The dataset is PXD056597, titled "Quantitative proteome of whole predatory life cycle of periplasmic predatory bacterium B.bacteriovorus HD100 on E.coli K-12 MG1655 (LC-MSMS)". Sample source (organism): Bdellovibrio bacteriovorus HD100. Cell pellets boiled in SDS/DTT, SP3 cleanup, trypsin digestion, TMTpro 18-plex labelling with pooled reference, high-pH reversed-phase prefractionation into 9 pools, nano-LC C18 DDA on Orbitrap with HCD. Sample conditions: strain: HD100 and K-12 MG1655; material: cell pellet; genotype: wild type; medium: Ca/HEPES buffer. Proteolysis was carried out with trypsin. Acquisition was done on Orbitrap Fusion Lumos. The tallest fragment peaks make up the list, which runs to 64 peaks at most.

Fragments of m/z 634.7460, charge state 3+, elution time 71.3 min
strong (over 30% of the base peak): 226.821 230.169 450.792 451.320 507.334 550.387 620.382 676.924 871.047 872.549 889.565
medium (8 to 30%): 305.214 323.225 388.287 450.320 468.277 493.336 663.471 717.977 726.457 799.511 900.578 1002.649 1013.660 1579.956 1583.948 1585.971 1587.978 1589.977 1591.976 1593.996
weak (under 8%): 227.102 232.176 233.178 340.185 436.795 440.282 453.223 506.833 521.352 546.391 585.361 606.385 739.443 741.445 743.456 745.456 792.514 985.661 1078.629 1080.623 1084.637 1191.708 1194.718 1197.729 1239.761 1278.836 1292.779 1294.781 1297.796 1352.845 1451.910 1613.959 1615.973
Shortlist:
* [TMTpro]-YK[TMTpro]LPEIVK[TMTpro]: secure, 99%
Mods: a TMTpro tag on the N-terminus, a TMTpro tag on K2 and a TMTpro tag on K8; Molecular formula: C72[13C]21H155N13[15N]6O21; Calculated monoisotopic mass: 1901.2172 Da; Precursor mass error: -0.5 ppm; Bonds covered: 7 of 7; Protein: Endonuclease MutS2 (mutS2, A0A150WF87); Species: Bdellovibrio bacteriovorus; Neutral mass: 1901.216 Da
Fragment matches:
ion	m/z
internal PE	227.102
cleaved tag	305.214
internal LPE	340.185
a1	440.282
b2 2+	450.792
y1	451.320
b1	468.277
b3 2+	507.334
internal K[TMTpro]L	546.391
y2	550.387
b5 2+	620.382
y3	663.471
b6 2+	676.924
y7 2+	717.977
b7 2+	726.457
y4	792.514
y5	889.565
b2	900.578
a3	985.661
y6	1002.649
b3	1013.660
b5	1239.761
b6	1352.845
b7	1451.910